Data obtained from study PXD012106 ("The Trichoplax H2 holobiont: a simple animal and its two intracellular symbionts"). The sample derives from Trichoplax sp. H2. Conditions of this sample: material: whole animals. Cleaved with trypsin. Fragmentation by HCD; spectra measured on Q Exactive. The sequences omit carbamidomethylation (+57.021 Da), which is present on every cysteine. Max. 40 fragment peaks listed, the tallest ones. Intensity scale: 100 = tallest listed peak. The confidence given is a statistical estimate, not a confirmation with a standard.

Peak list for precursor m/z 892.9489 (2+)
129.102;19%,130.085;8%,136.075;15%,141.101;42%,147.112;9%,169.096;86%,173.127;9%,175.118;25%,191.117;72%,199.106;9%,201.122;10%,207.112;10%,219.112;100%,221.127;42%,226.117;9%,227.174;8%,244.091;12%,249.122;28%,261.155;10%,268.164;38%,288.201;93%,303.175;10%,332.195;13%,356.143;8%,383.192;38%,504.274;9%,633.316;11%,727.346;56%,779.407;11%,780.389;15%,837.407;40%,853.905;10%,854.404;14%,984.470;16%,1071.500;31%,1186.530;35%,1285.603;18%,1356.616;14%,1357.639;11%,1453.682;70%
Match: AFIPAVDSFGFETDLR (prob. 99%)
Modifications: none | Error: +2.9 ppm | Explained intensity: 75% | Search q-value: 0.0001 | From protein: Tr-type G domain-containing protein (TRIADDRAFT_22861, B3RQS2) | Protein positions: 874-889 | Observed mass: 1783.883 Da
Marked peaks: 175.12 [y1]; 288.20 [y2]; 504.27 [y4]; 633.32 [y5]; 780.39 [y6]; 837.41 [y7]; 984.47 [y8]; 1071.50 [y9]; 1186.53 [y10]; 1285.60 [y11]; 1453.68 [y13]; 727.35 [y13^2+]; 219.11 [b2]; 332.20 [b3]; 191.12 [a2]; 141.10 [int(PA-CO)]; 169.10 [int(PA)]; 268.16 [int(PAV)]; 383.19 [int(PAVD)]